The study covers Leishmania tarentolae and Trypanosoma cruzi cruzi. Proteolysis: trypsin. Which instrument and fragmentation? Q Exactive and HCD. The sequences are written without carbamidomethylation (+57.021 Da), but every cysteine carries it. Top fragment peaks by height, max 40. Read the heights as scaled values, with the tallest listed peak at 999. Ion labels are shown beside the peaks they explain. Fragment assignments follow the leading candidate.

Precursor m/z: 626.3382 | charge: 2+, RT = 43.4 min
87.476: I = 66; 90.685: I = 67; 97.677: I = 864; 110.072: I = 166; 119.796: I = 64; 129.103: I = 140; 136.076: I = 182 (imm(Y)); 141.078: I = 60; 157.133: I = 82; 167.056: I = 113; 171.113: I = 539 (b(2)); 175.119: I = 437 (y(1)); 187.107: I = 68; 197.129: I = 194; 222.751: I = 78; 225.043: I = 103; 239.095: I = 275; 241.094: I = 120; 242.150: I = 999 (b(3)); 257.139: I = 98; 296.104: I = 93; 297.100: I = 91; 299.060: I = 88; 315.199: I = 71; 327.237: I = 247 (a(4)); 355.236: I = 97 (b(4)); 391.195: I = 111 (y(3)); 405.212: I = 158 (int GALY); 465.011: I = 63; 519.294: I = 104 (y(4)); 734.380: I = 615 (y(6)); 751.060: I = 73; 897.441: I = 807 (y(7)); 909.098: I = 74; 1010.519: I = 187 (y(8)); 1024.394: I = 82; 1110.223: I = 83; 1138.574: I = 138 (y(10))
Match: IGALYSQKTDR (99%)
Modified residues: none
Elemental formula: C54H90N16O18
Intensity explained: 58%
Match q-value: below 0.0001
Protein's organism: Leishmania tarentolae